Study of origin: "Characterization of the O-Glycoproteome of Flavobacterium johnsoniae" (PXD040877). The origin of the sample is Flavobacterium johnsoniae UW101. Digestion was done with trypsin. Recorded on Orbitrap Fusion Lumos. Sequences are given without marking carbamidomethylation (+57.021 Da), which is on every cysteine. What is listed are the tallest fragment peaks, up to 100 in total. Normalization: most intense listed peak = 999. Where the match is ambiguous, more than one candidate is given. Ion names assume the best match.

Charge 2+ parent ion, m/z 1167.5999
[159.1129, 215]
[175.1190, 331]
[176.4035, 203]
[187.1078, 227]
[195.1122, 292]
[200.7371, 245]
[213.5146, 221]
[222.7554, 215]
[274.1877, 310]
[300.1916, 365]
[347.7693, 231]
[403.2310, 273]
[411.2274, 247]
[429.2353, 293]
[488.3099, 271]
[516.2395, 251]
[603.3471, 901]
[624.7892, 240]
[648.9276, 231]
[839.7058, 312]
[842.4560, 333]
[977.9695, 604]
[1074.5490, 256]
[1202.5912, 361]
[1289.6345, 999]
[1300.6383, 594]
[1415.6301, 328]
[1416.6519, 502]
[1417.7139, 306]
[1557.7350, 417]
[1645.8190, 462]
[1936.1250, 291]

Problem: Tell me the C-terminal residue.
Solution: Arginine, R.

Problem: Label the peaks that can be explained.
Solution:
175.1190 → y(1)+
274.1877 → y(2)+
403.2310 → y(3)+
603.3471 → y(5)+
1202.5912 → y(10)+
1289.6345 → y(11)+
1645.8190 → y(14)+
1074.5490 → y(18)++
187.1078 → b(2)+
300.1916 → b(3)+
429.2353 → b(4)+
411.2274 → b(4)-H2O+
159.1129 → a(2)+

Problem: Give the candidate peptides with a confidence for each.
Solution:
- SVIEFLNNKSENQIDSLEVR (99%)

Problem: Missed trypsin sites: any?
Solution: 1 altogether: after K9.

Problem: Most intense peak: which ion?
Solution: The ion y(11)+ accounts for m/z 1289.6345: the last 11 residues (SENQIDSLEVR), charge 1+.